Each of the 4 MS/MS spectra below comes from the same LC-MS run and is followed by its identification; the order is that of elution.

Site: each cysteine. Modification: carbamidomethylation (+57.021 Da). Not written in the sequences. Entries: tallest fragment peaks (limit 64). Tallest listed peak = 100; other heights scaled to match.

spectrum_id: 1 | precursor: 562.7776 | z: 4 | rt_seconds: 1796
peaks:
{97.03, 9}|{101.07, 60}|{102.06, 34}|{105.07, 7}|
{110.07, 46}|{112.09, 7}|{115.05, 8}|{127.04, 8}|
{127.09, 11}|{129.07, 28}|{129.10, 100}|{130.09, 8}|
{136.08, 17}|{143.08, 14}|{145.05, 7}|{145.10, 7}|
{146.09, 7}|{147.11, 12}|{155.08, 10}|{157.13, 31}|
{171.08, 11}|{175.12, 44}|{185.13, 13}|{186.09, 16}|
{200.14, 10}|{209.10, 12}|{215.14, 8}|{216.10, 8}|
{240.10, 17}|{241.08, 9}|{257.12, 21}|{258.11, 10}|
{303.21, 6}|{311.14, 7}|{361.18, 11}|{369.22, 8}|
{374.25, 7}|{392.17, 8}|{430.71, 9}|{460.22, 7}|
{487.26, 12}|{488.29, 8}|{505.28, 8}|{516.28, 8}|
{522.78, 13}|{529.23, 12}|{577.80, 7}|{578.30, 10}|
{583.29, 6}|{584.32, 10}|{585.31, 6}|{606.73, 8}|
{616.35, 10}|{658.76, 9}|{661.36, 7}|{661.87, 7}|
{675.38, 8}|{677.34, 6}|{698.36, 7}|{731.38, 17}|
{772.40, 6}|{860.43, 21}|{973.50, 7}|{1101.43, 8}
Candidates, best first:
1) KKEENSTEEQALEDQNAKR as its M+1 isotope	0.90
Chemical formula: C90H151N29O38
Observed mass: 2247.081 Da (M+1 peak)
Peaks accounted for:
| m/z | ion |
|---|---|
| 101.07 | immonium Q |
| 102.06 | immonium E |
| 112.09 | immonium R-NH3 |
| 129.10 | b2 2+ |
| 175.12 | y1 |
| 303.21 | y2 |
| 374.25 | y3 |
| 430.71 | y7 2+ |
| 487.26 | y8 2+ |
| 488.29 | y4 |
| 522.78 | y9 2+ |
| 577.80 | y10-H2O 2+ |
| 578.30 | y10-NH3 2+ |
| 616.35 | y5 |
| 731.38 | y6 |
| 860.43 | y7 |
| 973.50 | y8 |

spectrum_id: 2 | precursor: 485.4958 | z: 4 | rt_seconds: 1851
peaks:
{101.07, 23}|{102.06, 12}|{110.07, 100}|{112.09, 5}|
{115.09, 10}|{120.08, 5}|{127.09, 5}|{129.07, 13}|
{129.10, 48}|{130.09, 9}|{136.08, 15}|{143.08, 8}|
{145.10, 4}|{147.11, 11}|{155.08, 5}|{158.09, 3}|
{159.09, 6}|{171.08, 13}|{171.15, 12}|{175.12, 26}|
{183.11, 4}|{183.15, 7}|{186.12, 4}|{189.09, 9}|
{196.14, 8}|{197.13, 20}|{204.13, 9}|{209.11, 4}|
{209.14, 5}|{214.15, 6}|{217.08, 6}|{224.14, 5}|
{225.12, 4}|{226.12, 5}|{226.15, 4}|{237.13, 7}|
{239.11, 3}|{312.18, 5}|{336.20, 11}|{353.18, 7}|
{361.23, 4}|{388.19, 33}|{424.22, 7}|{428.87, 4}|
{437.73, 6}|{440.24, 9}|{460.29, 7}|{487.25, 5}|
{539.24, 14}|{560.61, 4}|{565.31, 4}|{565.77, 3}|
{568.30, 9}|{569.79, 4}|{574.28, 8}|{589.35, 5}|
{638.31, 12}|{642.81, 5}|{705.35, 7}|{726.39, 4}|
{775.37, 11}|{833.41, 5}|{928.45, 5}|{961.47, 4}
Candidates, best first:
1) QLQAAAAHWQQHQQHR as its M+1 isotope	0.90
Chemical formula: C83H124N32O23
Observed mass: 1937.954 Da (M+1 peak)
Peaks accounted for:
| m/z | ion |
|---|---|
| 101.07 | a1 |
| 110.07 | immonium H |
| 112.09 | immonium R-NH3 |
| 158.09 | y1-NH3 |
| 159.09 | immonium W |
| 175.12 | y1 |
| 214.15 | a2 |
| 224.14 | b2-H2O |
| 225.12 | b2-NH3 |
| 312.18 | y2 |
| 353.18 | y5 2+ |
| 424.22 | b4-NH3 |
| 428.87 | y9 3+ |
| 440.24 | y3 |
| 565.31 | b6-H2O |
| 565.77 | y8-NH3 2+ |
| 568.30 | y4 |
| 574.28 | y8 2+ |
| 642.81 | y9 2+ |
| 705.35 | y5 |
| 833.41 | y6 |
| 961.47 | y7 |

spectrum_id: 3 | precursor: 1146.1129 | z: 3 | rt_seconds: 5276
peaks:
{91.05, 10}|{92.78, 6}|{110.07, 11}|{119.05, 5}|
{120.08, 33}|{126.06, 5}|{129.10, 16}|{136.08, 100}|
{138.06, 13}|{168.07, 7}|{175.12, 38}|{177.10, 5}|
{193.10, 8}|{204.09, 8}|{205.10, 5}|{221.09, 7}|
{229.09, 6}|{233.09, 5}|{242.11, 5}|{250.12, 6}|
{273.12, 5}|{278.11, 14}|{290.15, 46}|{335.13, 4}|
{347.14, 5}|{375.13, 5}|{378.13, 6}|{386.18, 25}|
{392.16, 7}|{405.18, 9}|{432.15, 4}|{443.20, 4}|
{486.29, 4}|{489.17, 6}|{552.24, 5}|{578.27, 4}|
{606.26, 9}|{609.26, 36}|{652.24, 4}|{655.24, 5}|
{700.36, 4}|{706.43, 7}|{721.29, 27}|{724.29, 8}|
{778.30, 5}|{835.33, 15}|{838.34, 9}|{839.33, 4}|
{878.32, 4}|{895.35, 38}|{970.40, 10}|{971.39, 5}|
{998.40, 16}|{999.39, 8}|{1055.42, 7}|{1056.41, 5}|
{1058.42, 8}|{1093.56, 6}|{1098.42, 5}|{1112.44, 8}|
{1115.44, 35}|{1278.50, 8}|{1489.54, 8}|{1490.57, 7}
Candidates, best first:
1) RGGDGYDGGYGGFDDYGGYNNYGYGNDGFDDR as its M+1 isotope	0.90
Chemical formula: C148H187N41O56
Observed mass: 3435.317 Da (M+1 peak)
Peaks accounted for:
| m/z | ion |
|---|---|
| 120.08 | immonium F |
| 136.08 | immonium Y |
| 175.12 | y1 |
| 177.10 | internal GF-CO |
| 193.10 | internal GY-CO |
| 205.10 | internal GF |
| 221.09 | internal GY |
| 229.09 | internal NN |
| 250.12 | internal YN-CO |
| 273.12 | y2-NH3 |
| 278.11 | internal YN |
| 290.15 | y2 |
| 335.13 | internal GYN |
| 378.13 | internal FDD |
| 386.18 | b4 |
| 392.16 | internal YNN |
| 405.18 | y3 |
| 443.20 | b5 |
| 552.24 | y4 |
| 578.27 | a6 |
| 606.26 | b6 |
| 609.26 | y5 |
| 721.29 | b7 |
| 724.29 | y6 |
| 778.30 | b8 |
| 835.33 | b9 |
| 838.34 | y7 |
| 878.32 | y8-NH3 |
| 895.35 | y8 |
| 970.40 | a10 |
| 998.40 | b10 |
| 1055.42 | b11 |
| 1058.42 | y9 |
| 1098.42 | y10-NH3 |
| 1112.44 | b12 |
| 1115.44 | y10 |
| 1278.50 | y11 |
| 1489.54 | b15 |

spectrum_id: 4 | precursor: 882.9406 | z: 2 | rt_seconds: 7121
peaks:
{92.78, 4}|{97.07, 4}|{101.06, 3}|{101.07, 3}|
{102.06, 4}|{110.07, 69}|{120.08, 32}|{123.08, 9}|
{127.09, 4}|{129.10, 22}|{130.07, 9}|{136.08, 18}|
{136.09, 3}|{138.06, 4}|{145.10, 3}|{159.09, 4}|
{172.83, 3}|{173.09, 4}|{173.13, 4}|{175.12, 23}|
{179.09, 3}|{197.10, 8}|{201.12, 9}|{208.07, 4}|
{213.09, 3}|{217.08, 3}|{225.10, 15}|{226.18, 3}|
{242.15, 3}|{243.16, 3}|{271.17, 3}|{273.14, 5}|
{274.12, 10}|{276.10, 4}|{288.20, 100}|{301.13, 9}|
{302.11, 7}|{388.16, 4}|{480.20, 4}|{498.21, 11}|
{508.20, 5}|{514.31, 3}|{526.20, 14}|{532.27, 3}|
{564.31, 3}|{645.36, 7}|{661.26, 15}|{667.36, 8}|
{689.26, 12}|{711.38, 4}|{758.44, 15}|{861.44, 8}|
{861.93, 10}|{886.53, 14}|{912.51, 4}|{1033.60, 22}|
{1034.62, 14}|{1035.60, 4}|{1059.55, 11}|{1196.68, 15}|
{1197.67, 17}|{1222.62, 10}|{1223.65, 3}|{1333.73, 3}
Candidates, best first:
1) (+43.01)-DWSHYFKIIEDLR	0.99
Chemical formula: C82H117N21O23
Observed mass: 1763.867 Da
Peaks accounted for:
| m/z | ion |
|---|---|
| 102.06 | immonium E |
| 110.07 | immonium H |
| 120.08 | immonium F |
| 136.08 | immonium Y |
| 159.09 | immonium W |
| 175.12 | y1 |
| 197.10 | internal SH-CO |
| 225.10 | internal SH |
| 271.17 | y2-NH3 |
| 273.14 | internal HY-CO |
| 274.12 | internal WS |
| 288.20 | y2 |
| 301.13 | internal HY |
| 388.16 | internal SHY |
| 532.27 | y4 |
| 645.36 | y5 |
| 667.36 | y10 2+ |
| 758.44 | y6 |
| 886.53 | y7 |
| 1033.60 | y8 |
| 1333.73 | y10 |

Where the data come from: The sample was sourced from Homo sapiens. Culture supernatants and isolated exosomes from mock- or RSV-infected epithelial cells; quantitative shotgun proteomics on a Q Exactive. Enzymatic digestion was performed using trypsin. Dissociation method: HCD.